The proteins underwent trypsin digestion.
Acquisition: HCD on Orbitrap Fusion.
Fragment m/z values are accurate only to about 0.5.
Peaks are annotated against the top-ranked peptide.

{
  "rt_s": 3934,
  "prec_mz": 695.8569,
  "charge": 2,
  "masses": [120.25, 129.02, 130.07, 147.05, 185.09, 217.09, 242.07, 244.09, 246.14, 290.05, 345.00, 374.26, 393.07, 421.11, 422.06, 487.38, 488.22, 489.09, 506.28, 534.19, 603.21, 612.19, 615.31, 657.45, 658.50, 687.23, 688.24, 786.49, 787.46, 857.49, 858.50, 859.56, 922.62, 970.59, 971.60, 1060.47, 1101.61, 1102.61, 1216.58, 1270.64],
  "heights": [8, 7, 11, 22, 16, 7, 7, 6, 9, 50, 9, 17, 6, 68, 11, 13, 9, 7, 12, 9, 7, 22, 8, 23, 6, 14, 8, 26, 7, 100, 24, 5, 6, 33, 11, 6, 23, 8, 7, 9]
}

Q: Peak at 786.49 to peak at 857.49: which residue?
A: Subtraction gives 71.00, which matches the residue mass of alanine (A) (71.04).

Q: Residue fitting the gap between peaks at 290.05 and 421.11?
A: The match is methionine (M): gap 131.06, residue mass 131.04.

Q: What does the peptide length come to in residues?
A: It contains 13 residues.

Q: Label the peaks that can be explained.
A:
m/z 246.14: y2+ +VK
m/z 374.26: y4+ +GA
m/z 487.38: y5+ +I
m/z 657.45: y7+ +GI
m/z 786.49: y8+ +E
m/z 857.49: y9+ +A
m/z 970.59: y10+ +I
m/z 1101.61: y11+ +M
m/z 290.05: b2+ +C[+71.0371]D
m/z 421.11: b3+ +M
m/z 534.19: b4+ +I
m/z 129.02: y1-H2O+
m/z 130.07: y1-NH3+
m/z 393.07: a3+
m/z 506.28: a4+
m/z 147.05: y1+ or a1+
m/z 422.06: b3+ iso1
m/z 658.50: y7+ iso1
m/z 787.46: y8+ iso1
m/z 858.50: y9+ iso1
m/z 971.60: y10+ iso1
m/z 1102.61: y11+ iso1

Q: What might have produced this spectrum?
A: C[+71.0371]DMIAEGIIGAVK
Estimated probability: 90%

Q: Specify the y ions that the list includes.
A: y2, y4, y5, y7, y8, y9, y10 and y11.

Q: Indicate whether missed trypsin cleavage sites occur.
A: Zero.

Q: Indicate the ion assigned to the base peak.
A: m/z 857.49 is due to y9+, that is, the last 9 residues (AEGIIGAVK), charge 1+.